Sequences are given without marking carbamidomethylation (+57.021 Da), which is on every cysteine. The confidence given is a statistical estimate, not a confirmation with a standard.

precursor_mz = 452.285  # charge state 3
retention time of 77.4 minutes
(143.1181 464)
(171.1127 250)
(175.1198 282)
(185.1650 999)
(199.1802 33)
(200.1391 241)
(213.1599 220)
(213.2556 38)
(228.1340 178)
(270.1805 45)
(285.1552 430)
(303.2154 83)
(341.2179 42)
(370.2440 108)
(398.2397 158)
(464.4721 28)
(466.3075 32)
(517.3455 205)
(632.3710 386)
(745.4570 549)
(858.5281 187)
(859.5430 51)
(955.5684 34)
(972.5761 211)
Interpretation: VLGLNLLDTIKR (0.99)
Monoisotopic mass: 1353.8344 Da; Share of listed intensity explained: 94%; Backbone bonds with an ion: 9 of 11; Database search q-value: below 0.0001; Observed mass: 1353.833 Da; Order not shown by the fragments: V1-L2, T9-I10
Fragment annotation: 185.1650 a2; 745.4570 y6; 143.1181 internal LG-CO; 285.1552 internal GLN; 632.3710 y5; 175.1198 y1; 171.1127 internal LG; 200.1391 y3-NH3(2+); 213.1599 b2; 972.5761 y8; 517.3455 y4; 858.5281 y7; 228.1340 internal LN; 398.2397 internal LGLN; 303.2154 y2; 270.1805 b3; 341.2179 internal LNL; 955.5684 y8-NH3

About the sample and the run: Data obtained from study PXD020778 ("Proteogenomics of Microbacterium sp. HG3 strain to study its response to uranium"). Organism: Microbacterium sp. Experimental condition: strain: HG3. Cleavage enzyme: trypsin. Instrument for these spectra: Q Exactive HF.